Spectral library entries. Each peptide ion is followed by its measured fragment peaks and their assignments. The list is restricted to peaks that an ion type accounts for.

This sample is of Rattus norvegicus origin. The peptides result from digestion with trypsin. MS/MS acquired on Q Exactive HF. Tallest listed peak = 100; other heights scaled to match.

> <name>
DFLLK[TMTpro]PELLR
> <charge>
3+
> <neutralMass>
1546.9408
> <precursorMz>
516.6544
m/z abundance ion
120.081 14 imm. F
158.092 2 y_1-17
175.119 11 y_1
199.108 3 int. PE-28
199.180 6 int. LL-28
227.103 10 int. PE
227.175 3 int. LL
233.165 2 int. FL-28
235.108 54 a_2
261.160 2 int. FL
263.103 38 b_2
271.176 3 y_2-17
305.215 24 intact tag
340.187 9 int. PEL
376.187 12 b_3
384.260 2 y_3-17
401.287 9 y_3
453.271 2 int. PELL
546.394 9 int. LK[TMTpro]
609.372 1 y_5-18
610.356 6 y_5-17
627.382 100 y_5
659.478 7 int. LLK[TMTpro]
772.491 1 int. LK[TMTpro]PE
903.561 2 b_5-18
1059.689 16 y_6
1172.769 14 y_7
1285.853 8 y_8
END
Est. probability: 99%

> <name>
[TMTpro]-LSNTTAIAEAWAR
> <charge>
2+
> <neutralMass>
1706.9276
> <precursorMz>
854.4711
m/z abundance ion
159.092 3 imm. W
175.119 7 y_1
229.129 2 y_2-17
246.156 1 y_2
305.214 4 intact tag
390.303 5 a_1
415.209 2 y_3-17
418.298 9 b_1
432.235 1 y_3
503.272 11 y_4
505.330 2 b_2
619.373 2 b_3
632.314 1 y_5
703.352 3 y_6
720.422 2 b_4
816.437 2 y_7
821.468 3 b_5
845.465 2 precursor-18(2+)
874.495 5 b_6-18
887.473 4 y_8
892.505 8 b_6
988.520 5 y_9
1005.590 5 b_7
1076.628 3 b_8
1089.569 4 y_10
1186.587 1 y_11-17
1203.610 5 y_11
1205.670 4 b_9
1272.628 1 y_12-18
1276.707 3 b_10
1290.644 19 y_12
1707.933 100 precursor
END
Est. probability: 99%